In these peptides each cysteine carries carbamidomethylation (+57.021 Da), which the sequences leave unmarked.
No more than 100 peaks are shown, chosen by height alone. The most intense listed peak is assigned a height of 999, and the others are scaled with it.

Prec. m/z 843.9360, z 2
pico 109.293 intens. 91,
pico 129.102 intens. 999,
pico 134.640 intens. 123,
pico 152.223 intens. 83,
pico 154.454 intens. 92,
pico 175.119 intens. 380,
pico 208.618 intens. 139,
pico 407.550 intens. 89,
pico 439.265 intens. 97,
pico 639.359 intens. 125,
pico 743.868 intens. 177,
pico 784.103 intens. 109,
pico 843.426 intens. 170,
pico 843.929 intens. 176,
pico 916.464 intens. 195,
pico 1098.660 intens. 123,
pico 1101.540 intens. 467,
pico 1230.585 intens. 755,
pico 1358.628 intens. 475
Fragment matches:
175.119	y1
639.359	y5
916.464	y7
1101.540	y9
1230.585	y10
1358.628	y11
743.868	y12 2+
439.265	b4-H2O
843.929	precursor 2+
Candidate sequences:
* LSKQEGQNYGFFLR, 0.99
Elemental formula: C77H115N21O22 | Precursor error: +2.9 ppm | Matched intensity: 59% | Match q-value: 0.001 | Source protein: Na(+)/H(+) exchange regulatory cofactor NHE-RF3 (PDZK1, Q5T2W1) | Residues: 12-25 | Species: Homo sapiens | Observed mass: 1685.857 Da

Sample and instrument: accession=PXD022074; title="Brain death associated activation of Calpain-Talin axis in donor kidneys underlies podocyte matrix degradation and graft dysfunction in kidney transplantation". The origin of the sample is Homo sapiens. enzyme=trypsin. Spectra from Q Exactive HF.